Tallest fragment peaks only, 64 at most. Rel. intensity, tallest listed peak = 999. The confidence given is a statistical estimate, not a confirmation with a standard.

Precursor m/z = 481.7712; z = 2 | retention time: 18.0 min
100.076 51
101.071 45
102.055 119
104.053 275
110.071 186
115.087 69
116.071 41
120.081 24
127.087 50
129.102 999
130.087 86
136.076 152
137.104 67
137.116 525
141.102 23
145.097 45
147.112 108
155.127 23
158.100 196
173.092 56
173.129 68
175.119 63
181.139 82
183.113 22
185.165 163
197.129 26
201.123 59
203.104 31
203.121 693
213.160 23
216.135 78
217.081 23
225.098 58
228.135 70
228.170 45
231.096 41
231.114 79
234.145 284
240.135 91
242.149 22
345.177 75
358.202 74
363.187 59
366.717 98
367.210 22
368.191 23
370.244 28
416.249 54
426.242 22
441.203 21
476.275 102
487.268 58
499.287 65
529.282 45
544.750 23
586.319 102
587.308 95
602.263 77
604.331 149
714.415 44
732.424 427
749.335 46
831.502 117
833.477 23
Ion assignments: 147.112 is y1, 234.145 is y2, 363.187 is y3, 476.275 is y4, 604.331 is y5, 732.424 is y6, 366.717 is y6^2, 831.502 is y7, 416.249 is y7^2, 231.114 is b2, 487.268 is b4, 129.102 is y1-H2O, 130.087 is y1-NH3, 216.135 is y2-H2O, 345.177 is y3-H2O, 586.319 is y5-H2O, 587.308 is y5-NH3, 714.415 is y6-H2O, 358.202 is y6-NH3^2, 203.121 is a2, 217.081 is int(ES), 228.170 is int(VK), 242.149 is int(QI), 370.244 is int(KQI), 499.287 is int(KQIE), 101.071 is Imm-Q, 102.055 is Imm-E, 104.053 is Imm-M
Plausible peptides: {"MVKQIESK": 0.99}
Modifications: none; Calculated mass: 961.5267 Da; Mass error: +1.2 ppm; Share of listed intensity explained: 63%; Cleavages seen: 7 of 7; Organism: Homo sapiens

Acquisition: This sample is of Homo sapiens origin. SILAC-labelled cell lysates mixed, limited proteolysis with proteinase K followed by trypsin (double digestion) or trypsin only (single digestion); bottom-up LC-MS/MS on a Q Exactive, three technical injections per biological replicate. Digestion enzyme: trypsin. The fragmentation method was HCD.